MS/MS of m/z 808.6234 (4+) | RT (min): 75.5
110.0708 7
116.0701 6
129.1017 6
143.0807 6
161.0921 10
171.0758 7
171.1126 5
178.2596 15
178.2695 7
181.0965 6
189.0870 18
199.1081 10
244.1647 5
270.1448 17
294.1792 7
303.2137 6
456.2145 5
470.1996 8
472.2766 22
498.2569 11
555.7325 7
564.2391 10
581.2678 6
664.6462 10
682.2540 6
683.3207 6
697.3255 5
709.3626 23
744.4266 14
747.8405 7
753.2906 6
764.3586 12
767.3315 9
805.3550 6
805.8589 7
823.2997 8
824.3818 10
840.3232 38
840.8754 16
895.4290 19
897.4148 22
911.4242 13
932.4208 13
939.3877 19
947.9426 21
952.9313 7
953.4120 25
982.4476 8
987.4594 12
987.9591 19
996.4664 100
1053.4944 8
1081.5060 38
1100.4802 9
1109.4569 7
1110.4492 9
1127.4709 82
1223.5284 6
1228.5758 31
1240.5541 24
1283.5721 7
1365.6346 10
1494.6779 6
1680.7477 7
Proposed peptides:
1. STVSANHSNNDIPTIADEHFWADNYERK (99%)
Elemental formula: C139H203N41O49
Mass error: -0.3 ppm
Share of listed intensity explained: 68%
Backbone bonds with an ion: 16 of 27
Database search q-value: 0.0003
Protein's organism: Saccharomyces cerevisiae
Neutral mass: 3230.464 Da
Assigned peaks: 303.2137 is y2; 709.3626 is y5; 824.3818 is y6; 895.4290 is y7; 1081.5060 is y8; 1228.5758 is y9; 1365.6346 is y10; 683.3207 is y10^2; 1494.6779 is y11; 747.8405 is y11^2; 805.3550 is y12^2; 1680.7477 is y13; 840.8754 is y13^2; 897.4148 is y14^2; 947.9426 is y15^2; 996.4664 is y16^2; 664.6462 is y16^3; 189.0870 is b2; 697.3255 is b7; 1127.4709 is b11; 564.2391 is b11^2; 1240.5541 is b12; 129.1017 is y1-18; 987.4594 is y16-18^2; 987.9591 is y16-17^2; 171.0758 is b2-18; 270.1448 is b3-18; 767.3315 is b8-17; 1109.4569 is b11-18; 1110.4492 is b11-17; 1223.5284 is b12-17; 161.0921 is a2; 171.1126 is int. PT-28; 181.0965 is int. PT-18; 199.1081 is int. PT; 498.2569 is int. PTIAD; 110.0708 is imm. H; 805.8589 is y12^2 iso1

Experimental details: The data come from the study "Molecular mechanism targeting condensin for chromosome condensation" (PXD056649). The sample originates from Saccharomyces cerevisiae. Conditions of this sample: material: recombinant full-length Sgo1 with condensin holo-complex; treatment: BS3 crosslinking; extract: gel band, GluC then trypsin digest. Digestion of the proteins employed trypsin. The measurements were made on Orbitrap Fusion Lumos.